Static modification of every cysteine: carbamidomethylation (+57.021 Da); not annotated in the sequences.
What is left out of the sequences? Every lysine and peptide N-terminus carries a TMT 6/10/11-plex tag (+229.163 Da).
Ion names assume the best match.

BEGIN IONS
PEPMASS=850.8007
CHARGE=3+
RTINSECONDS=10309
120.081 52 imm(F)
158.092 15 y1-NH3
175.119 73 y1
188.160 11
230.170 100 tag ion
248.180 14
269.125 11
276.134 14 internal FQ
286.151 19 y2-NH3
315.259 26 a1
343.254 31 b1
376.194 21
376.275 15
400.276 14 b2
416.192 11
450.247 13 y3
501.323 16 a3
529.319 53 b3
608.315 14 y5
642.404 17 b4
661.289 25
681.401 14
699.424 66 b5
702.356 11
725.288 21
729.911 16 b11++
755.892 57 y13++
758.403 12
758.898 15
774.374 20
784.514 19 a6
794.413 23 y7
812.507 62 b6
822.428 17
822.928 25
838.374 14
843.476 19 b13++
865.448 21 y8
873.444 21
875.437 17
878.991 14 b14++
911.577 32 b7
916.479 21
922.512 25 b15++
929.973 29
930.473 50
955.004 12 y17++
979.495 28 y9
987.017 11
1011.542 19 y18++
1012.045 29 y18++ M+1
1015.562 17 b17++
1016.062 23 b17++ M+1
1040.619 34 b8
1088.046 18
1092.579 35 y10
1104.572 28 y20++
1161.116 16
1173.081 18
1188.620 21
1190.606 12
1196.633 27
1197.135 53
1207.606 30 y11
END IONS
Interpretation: LGELGLVEFRDLNASVSAFQR (99%)
Mods: only the fixed ones
Monoisotopic mass: 2549.3805 Da
Matched intensity: 65%
Cleavages seen: 18 of 20

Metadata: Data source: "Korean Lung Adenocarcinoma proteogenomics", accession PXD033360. The sample is from Homo sapiens. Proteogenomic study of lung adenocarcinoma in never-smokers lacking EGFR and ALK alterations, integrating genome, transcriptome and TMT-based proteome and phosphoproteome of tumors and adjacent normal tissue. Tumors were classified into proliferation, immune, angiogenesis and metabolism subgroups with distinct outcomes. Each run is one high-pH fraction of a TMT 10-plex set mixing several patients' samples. Recorded for this sample: material: lung tissue; clinical group: never-smoker lung adenocarcinoma without EGFR or ALK alteration; extract: tryptic peptides, high-pH reversed-phase fraction, global proteome; fraction: 12. Protease used: trypsin. Instrument = Q Exactive; fragmentation = HCD.